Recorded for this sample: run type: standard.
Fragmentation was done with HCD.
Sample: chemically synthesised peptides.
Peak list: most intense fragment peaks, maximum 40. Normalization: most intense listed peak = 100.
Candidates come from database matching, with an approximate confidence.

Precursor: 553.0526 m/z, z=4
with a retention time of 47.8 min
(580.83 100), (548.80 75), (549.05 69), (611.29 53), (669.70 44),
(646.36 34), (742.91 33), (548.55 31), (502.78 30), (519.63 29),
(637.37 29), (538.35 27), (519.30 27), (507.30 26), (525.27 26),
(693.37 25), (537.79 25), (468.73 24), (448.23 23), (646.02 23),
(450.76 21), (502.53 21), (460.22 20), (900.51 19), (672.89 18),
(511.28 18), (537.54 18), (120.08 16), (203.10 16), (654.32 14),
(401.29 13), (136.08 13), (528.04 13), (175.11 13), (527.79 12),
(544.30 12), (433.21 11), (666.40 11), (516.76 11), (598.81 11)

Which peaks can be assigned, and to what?
120.08: imm. F, 175.11: a2, 203.10: b2, 401.29: y3, 433.21: b8^2, 450.76: y7^2, 460.22: b9-17^2, 468.73: b9^2, 502.53: y17^4, 502.78: y17^4 isotope, 507.30: y8^2, 516.76: b10-17^2, 519.30: y13^3, 519.63: y13^3 isotope, 525.27: b10^2, 527.79: y18^4, 528.04: y18^4 isotope, 538.35: y4, 548.55: p-18^4, 548.80: p-17^4, 549.05: p-17^4 isotope, 580.83: y9^2, 598.81: b11^2, 637.37: y10^2, 646.02: y16^3, 646.36: y16^3 isotope, 654.32: b6, 666.40: y5, 669.70: y17^3, 672.89: y11^2, 900.51: y7

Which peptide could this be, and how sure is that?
{"TTAHKDPNAIFLSFQHLLR": "high"}